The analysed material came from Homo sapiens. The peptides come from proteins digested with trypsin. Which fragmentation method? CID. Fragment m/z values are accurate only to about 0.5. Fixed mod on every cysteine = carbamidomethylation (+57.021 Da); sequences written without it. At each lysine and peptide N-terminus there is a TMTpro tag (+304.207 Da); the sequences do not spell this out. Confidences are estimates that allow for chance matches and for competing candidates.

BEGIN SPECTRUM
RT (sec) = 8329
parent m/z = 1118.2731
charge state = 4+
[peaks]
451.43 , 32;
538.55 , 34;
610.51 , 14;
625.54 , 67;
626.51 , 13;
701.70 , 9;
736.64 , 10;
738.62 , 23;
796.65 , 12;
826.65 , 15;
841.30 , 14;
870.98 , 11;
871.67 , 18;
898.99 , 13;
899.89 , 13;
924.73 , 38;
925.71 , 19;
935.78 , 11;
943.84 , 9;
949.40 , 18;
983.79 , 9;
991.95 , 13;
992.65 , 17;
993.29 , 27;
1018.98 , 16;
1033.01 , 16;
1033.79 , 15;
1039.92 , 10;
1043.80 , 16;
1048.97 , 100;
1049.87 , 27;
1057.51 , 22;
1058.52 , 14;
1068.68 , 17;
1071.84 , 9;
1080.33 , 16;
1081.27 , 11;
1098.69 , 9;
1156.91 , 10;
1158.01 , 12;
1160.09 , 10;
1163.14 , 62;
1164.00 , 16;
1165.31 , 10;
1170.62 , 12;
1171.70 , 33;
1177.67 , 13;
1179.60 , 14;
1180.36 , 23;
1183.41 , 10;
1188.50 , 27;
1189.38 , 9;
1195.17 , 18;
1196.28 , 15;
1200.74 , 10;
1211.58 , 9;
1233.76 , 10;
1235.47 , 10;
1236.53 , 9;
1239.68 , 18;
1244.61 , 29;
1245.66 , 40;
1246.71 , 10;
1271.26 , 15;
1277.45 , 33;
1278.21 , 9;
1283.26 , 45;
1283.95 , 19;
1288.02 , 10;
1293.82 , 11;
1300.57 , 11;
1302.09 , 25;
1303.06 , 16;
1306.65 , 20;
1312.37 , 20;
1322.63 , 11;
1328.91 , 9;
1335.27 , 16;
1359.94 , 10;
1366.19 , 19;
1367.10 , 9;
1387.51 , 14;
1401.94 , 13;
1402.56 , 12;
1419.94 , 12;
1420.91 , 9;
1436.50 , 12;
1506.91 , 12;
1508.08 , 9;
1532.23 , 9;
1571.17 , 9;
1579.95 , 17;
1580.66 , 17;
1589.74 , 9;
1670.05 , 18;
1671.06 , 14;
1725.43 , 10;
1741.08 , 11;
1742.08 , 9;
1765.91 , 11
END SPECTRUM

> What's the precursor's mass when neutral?
4469.063 Da, obtained as 4 × (m/z − 1.00728).

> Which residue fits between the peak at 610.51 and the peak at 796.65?
A residue mass of 186.08, that of tryptophan (W), matches the observed gap of 186.14.

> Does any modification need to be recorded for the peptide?
Modifications to report: none.

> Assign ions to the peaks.
625.54 (y3) | 924.73 (y6) | 538.55 (y2) | 451.43 (y1) | 1188.50 (y20++) | 1302.09 (y22++) | 738.62 (y4) | 1057.51 (y18++) | 925.71 (y6 13C) | 992.65 (y17++) | 841.30 (y14++) | 610.51 (b3) | 626.51 (y3 13C) | 796.65 (b4)

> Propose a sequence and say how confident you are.
TGFWDCCSTSYAQNLDFESSEGNTIANSVGEISSK
Confidence: 0.99

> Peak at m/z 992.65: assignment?
The ion observed at m/z 992.65 is y17++. It represents the last 17 residues (SSEGNTIANSVGEISSK), charge 2+.

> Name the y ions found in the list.
y1, y2, y3, y4, y6, y14, y17, y18, y20 and y22.

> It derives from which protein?
ORC ubiquitin ligase 1 (OBI1, Q5W0B1), residues 464 to 498.

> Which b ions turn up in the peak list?
b3 and b4.